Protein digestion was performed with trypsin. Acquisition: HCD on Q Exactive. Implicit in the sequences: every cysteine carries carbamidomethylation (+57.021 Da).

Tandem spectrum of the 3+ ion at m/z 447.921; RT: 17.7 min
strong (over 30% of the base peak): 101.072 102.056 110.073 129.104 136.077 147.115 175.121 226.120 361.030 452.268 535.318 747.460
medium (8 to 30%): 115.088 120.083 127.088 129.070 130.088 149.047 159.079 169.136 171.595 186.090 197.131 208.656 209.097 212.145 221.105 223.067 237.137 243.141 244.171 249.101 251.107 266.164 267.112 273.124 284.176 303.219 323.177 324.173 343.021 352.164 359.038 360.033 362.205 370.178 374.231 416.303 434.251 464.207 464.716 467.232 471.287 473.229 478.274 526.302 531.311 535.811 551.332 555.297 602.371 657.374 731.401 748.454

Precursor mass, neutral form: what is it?
1340.741 Da, from (m/z − 1.00728) × 3.

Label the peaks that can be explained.
147.115: y1 | 284.176: y2 | 452.268: y4 | 551.332: y5 | 747.460: y7 | 374.231: y7(2+) | 535.318: y10(2+) | 129.070: b2 | 186.090: b3 | 273.124: b4 | 370.178: b5 | 467.232: b6 | 129.104: y1-18 | 130.088: y1-17 | 266.164: y2-18 | 478.274: y9-17(2+) | 352.164: b5-18 | 101.072: a2 | 323.177: int. PPQ | 110.073: immonium H

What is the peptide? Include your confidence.
#1 AGGSPPQPVVPAHK | almost certain

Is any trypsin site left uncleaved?
Zero.

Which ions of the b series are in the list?
b2, b3, b4, b5 and b6.